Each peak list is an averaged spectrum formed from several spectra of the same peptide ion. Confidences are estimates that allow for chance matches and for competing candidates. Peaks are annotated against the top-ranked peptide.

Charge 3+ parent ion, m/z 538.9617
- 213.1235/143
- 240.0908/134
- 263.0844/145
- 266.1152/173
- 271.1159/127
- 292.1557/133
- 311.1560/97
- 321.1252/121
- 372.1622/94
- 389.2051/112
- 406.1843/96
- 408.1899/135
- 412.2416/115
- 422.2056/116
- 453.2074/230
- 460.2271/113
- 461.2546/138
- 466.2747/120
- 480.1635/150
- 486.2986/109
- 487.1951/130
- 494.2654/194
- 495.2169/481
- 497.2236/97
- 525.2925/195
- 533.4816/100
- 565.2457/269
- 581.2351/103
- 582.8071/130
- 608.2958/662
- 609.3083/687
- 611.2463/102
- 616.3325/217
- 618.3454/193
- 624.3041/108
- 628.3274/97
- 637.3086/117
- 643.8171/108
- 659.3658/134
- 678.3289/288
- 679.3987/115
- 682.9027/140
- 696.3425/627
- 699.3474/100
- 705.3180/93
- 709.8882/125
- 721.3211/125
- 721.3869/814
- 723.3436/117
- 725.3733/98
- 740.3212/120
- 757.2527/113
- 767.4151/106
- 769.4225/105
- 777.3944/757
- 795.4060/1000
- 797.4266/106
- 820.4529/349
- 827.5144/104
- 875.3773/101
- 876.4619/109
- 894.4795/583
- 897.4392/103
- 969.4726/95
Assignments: 408.1899 y3, 495.2169 y4, 608.2958 y5, 721.3869 y6, 820.4529 y7, 609.3083 b5, 696.3425 b6, 795.4060 b7, 894.4795 b8, 678.3289 b6-H2O, 777.3944 b7-H2O, 389.2051 b7-H2O^2, 876.4619 b8-H2O, 767.4151 a7
Proposed peptides:
* LMHNLSVVLLSTC[Carbamidomethyl]K, 99%
PTMs: carbamidomethylation on C13; Chemical formula: C70H123N19O20S2; Backbone bonds with an ion: 7 of 13

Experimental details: The sample was sourced from Zea mays. Fragmentation = CID.